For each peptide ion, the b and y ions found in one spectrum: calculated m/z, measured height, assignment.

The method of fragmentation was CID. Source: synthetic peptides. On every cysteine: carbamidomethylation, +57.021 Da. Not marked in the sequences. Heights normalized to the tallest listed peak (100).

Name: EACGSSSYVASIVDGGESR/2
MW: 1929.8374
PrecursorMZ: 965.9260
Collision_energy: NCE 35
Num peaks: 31
361.118 1 b3+
391.194 1 y3+
448.215 3 y4+
495.746 5 y10++
505.237 27 y5+
592.203 2 b6+
620.263 45 y6+
679.235 2 b7+
719.332 100 y7+
785.871 2 y16++
832.416 29 y8+
842.299 7 b8+
865.886 18 y17++
901.405 4 y18++
919.448 70 y9+
941.367 20 b9+
990.485 83 y10+
1012.404 14 b10+
1089.553 47 y11+
1099.436 9 b11+
1212.520 10 b12+
1252.617 20 y12+
1311.589 12 b13+
1339.649 15 y13+
1426.681 25 y14+
1483.637 3 b15+
1513.713 5 y15+
1540.658 2 b16+
1570.734 8 y16+
1669.701 5 b17+
1756.733 4 b18+

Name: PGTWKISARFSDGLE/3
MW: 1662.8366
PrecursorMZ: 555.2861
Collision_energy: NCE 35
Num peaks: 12
442.208 1 b4+
491.235 6 y9++
499.283 3 b9++
520.225 3 y5+
570.303 1 b5+
616.333 3 b11++
673.846 5 b12++
702.357 22 b13++
704.865 3 y12++
755.388 4 y13++
758.899 100 b14++
783.899 3 y14++

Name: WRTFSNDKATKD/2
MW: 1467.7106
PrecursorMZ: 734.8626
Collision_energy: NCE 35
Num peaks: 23
262.140 5 y2+
343.188 2 b2+
363.187 5 y3+
396.198 1 y7++
434.225 5 y4+
518.254 5 b8++
553.773 6 b9++
562.320 27 y5+
563.772 4 y10++
591.304 5 b4+
604.296 12 b10++
641.823 6 y11++
668.344 100 b11++
677.346 49 y6+
678.336 11 b5+
791.389 4 y7+
792.379 4 b6+
878.421 2 y8+
907.406 48 b7+
1035.501 31 b8+
1106.538 28 b9+
1126.537 3 y10+
1207.585 11 b10+

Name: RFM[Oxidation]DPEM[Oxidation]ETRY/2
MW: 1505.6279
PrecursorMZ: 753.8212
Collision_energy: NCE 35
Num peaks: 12
439.230 15 y3+
451.212 1 b3+
470.189 1 b7++
566.239 95 b4+
568.273 2 y4+
663.292 11 b5+
675.771 2 y10++
715.308 6 y5+
792.334 5 b6+
939.370 2 b7+
941.403 100 y7+
1068.412 10 b8+

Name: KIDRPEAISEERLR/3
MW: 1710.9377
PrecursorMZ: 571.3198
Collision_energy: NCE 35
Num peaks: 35
175.119 16 y1+
222.656 33 y3++
242.186 2 b2+
287.177 100 y4++
288.203 21 y2+
351.698 4 y5++
357.213 16 b3+
370.208 5 b6++
395.214 9 y6++
405.727 7 b7++
444.304 9 y3+
451.756 7 y7++
462.269 12 b8++
487.275 63 y8++
505.785 5 b9++
513.314 24 b4+
551.796 29 y9++
600.323 85 y10++
610.367 2 b5+
634.828 2 b11++
678.373 56 y11++
702.389 7 y5+
712.878 57 b12++
735.887 17 y12++
739.410 30 b6+
769.420 32 b13++
789.421 23 y6+
792.429 18 y13++
810.447 13 b7+
902.505 2 y7+
923.531 7 b8+
973.543 1 y8+
1010.563 2 b9+
1139.605 32 b10+
1268.648 10 b11+

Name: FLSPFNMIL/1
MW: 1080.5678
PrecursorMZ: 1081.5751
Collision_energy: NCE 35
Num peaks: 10
445.245 2 b4+
490.269 8 y4+
592.313 5 b5+
637.338 7 y5+
706.356 8 b6+
734.391 43 y6+
821.423 28 y7+
837.396 42 b7+
934.507 2 y8+
950.480 100 b8+

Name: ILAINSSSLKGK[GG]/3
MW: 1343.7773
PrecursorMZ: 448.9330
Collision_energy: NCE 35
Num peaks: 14
227.175 15 b2+
298.213 3 b3+
318.177 3 y2+
323.698 2 y5++
367.214 1 y6++
411.297 13 b4+
467.751 5 y8++
524.293 8 y9++
559.812 100 y10++
616.354 16 y11++
646.388 5 y5+
733.420 2 y6+
820.452 1 y7+
934.495 1 y8+